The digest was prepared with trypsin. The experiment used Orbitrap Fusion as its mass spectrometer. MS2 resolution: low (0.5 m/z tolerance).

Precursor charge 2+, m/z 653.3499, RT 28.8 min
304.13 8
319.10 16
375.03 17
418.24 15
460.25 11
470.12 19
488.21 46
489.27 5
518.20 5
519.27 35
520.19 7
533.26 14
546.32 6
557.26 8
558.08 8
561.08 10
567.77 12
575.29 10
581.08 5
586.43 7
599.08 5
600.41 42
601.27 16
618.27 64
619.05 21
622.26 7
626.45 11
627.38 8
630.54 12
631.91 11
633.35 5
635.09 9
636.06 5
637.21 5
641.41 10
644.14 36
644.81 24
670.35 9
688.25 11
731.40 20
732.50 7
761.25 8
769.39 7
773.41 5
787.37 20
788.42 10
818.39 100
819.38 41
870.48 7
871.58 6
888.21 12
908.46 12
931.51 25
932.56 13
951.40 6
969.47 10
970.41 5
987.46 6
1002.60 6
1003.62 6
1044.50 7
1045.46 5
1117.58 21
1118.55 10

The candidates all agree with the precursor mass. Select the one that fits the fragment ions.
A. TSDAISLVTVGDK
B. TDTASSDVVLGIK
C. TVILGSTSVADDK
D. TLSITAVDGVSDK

Choice A, TSDAISLVTVGDK. How many b and y ions match? 18 for A, 0 for B, 1 for C and 2 for D.

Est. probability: 99%
Annotated peaks:
* 304.13 = b3
* 319.10 = y3
* 375.03 = b4
* 418.24 = y4
* 460.25 = a5
* 470.12 = b5-H2O
* 488.21 = b5
* 489.27 = b5 M+1
* 519.27 = y5
* 520.19 = y5 M+1
* 557.26 = b6-H2O
* 575.29 = b6
* 618.27 = y6
* 644.14 = parent-H2O 2+
* 670.35 = b7-H2O
* 688.25 = b7
* 731.40 = y7
* 732.50 = y7 M+1
* 769.39 = b8-H2O
* 787.37 = b8
* 788.42 = b8 M+1
* 818.39 = y8
* 819.38 = y8 M+1
* 870.48 = b9-H2O
* 931.51 = y9
* 932.56 = y9 M+1
* 969.47 = b10-H2O
* 970.41 = b10-H2O M+1
* 987.46 = b10
* 1002.60 = y10
* 1044.50 = b11
* 1045.46 = b11 M+1
* 1117.58 = y11
* 1118.55 = y11 M+1